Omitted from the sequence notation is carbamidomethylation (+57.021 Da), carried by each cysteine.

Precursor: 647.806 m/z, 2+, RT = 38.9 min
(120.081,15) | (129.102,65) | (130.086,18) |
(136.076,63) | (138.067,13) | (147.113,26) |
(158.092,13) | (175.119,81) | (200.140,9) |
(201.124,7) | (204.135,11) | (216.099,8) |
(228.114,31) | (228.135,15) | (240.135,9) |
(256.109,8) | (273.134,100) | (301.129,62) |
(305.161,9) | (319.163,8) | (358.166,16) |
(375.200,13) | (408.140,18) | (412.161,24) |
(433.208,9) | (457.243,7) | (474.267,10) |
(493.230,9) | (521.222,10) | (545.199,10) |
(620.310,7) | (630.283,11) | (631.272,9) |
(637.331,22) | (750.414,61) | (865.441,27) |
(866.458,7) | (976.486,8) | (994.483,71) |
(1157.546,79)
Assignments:
* 175.119 = y1
* 375.200 = y3
* 474.267 = y4
* 637.331 = y5
* 750.414 = y6
* 865.441 = y7
* 994.483 = y8
* 1157.546 = y9
* 301.129 = b2
* 545.199 = b4
* 158.092 = y1-NH3
* 457.243 = y4-NH3
* 620.310 = y5-NH3
* 412.161 = b3-H2O
* 273.134 = a2
* 408.140 = YED internal
* 521.222 = YEDI internal
* 136.076 = imm(Y)
Leading candidate: HYEDIYVAER
Certainty: 99%
Backbone bonds with an ion: 8 of 9
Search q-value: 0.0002
Source protein: Cell division protein FtsZ (ftsZ, Q73NE9)
Taxon: Treponema denticola
Order not fixed by the main ion series: A8-E9

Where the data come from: Sample species: Treponema denticola ATCC 35405. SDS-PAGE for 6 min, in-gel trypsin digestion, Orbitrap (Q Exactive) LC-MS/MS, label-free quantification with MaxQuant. Sample details: strain: ATCC 35405. Protein digestion was performed with trypsin. The instrument used was Q Exactive.